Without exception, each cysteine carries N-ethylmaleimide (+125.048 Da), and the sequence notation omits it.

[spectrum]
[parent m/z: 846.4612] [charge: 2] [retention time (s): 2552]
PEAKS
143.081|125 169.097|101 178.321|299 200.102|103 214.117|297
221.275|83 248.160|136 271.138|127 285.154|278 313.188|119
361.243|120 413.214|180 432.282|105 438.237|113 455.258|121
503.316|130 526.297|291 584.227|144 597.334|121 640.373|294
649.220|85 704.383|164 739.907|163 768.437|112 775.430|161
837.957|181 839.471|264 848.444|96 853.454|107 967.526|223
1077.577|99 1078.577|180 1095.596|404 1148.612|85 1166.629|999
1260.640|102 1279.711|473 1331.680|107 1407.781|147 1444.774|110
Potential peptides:
#1 AAAAQLAQQAQHAALTK 99%
Mods: none
Elemental formula: C72H122N24O23
Calculated monoisotopic mass: 1690.9115 Da
Intensity explained: 86%
Neutral mass: 1690.908 Da
Order not shown by the fragments: T16-K17
Matched peaks:
| m/z | ion |
|---|---|
| 143.081 | b2 |
| 200.102 | internal-AQ |
| 214.117 | b3 |
| 248.160 | y2 |
| 271.138 | internal-AAQ |
| 285.154 | b4 |
| 313.188 | internal-AQL |
| 361.243 | y3 |
| 413.214 | b5 |
| 432.282 | y4 |
| 503.316 | y5 |
| 526.297 | b6 |
| 597.334 | b7 |
| 640.373 | y6 |
| 704.383 | y13²⁺ |
| 739.907 | y14²⁺ |
| 768.437 | y7 |
| 775.430 | y15²⁺ |
| 837.957 | prec-NH3²⁺ |
| 839.471 | y8 |
| 853.454 | b9 |
| 967.526 | y9 |
| 1077.577 | y10-H2O |
| 1078.577 | y10-NH3 |
| 1095.596 | y10 |
| 1148.612 | y11-H2O |
| 1166.629 | y11 |
| 1260.640 | b13 |
| 1279.711 | y12 |
| 1331.680 | b14 |
| 1407.781 | y13 |
| 1444.774 | b15 |

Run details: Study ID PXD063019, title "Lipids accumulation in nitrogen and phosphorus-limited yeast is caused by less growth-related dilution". Species listed for the study: Yarrowia lipolytica and Rhodotorula toruloides. Experimental condition: strain: IFO0880; material: cells; method: label-free data-dependent acquisition, Orbitrap Fusion Lumos. The protease used was trypsin. Fragmented by HCD.